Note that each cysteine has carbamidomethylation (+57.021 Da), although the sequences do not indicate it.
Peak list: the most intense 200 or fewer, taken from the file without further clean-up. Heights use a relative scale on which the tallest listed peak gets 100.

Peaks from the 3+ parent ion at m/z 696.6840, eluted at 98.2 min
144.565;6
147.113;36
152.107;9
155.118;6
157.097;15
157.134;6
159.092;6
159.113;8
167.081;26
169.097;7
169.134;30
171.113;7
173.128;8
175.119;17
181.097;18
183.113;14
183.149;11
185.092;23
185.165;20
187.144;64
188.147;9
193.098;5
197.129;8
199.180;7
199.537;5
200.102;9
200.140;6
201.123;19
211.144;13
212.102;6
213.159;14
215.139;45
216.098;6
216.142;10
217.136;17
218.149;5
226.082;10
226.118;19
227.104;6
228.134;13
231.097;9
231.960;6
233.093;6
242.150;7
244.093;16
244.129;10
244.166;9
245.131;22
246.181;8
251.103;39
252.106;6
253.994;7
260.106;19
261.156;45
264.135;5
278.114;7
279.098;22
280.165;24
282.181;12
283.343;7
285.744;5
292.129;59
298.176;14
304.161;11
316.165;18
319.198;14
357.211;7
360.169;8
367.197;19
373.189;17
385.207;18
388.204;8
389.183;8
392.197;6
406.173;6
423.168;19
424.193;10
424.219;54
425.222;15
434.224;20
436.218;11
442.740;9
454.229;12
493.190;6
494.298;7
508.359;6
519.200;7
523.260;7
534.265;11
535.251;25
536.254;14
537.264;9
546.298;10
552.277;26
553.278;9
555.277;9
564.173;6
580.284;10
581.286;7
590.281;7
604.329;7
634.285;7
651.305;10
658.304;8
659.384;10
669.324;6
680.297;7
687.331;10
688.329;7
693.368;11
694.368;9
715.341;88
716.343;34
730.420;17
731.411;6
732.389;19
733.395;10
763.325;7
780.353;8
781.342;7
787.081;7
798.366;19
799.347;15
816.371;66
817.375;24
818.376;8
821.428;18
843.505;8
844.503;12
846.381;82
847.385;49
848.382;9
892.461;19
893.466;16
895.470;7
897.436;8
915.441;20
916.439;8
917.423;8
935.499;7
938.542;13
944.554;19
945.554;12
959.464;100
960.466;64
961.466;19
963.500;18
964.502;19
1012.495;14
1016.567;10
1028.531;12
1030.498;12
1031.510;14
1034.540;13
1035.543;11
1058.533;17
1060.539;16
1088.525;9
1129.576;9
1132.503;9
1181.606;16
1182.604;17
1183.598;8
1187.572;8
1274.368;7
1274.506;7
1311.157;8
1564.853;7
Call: ITPSLSSTNEVLMYQYNK - 99%
Modifications: none
Theoretical neutral mass: 2087.0245 Da
Precursor error: +2.7 ppm
Bond coverage: 10 of 17
Species: Dicentrarchus labrax
Precursor neutral mass: 2087.030 Da
Order taken from the database: I1-T2, P3-N9
Assigned peaks: 147.113 y1, 261.156 y2, 424.219 y3, 552.277 y4, 715.341 y5, 846.381 y6, 959.464 y7, 1058.533 y8, 1187.572 y9, 215.139 b2, 1030.498 b10, 1129.576 b11, 244.129 y2-NH3, 534.265 y4-H2O, 535.251 y4-NH3, 780.353 y13-NH3^2, 197.129 b2-H2O, 494.298 b5-H2O, 1012.495 b10-H2O, 187.144 a2, 280.165 PSL-H2O internal, 298.176 PSL internal, 385.207 PSLS internal, 406.173 QYN internal, 423.168 MYQ internal, 536.254 LMYQ internal, 188.147 a2 13C, 216.142 b2 13C, 425.222 y3 13C, 553.278 y4 13C, 716.343 y5 13C, 847.385 y6 13C, 848.382 y6 13C2, 960.466 y7 13C, 961.466 y7 13C2

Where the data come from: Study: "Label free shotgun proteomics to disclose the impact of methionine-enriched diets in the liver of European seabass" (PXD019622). Sample source (organism): Dicentrarchus labrax. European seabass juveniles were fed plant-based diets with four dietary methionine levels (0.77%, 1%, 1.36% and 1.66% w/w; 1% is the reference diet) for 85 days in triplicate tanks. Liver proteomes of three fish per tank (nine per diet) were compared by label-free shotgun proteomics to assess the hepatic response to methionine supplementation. The sample: material: liver; time: 85 days of feeding. Enzyme used for proteolysis: trypsin. The instrument in this experiment was Q Exactive.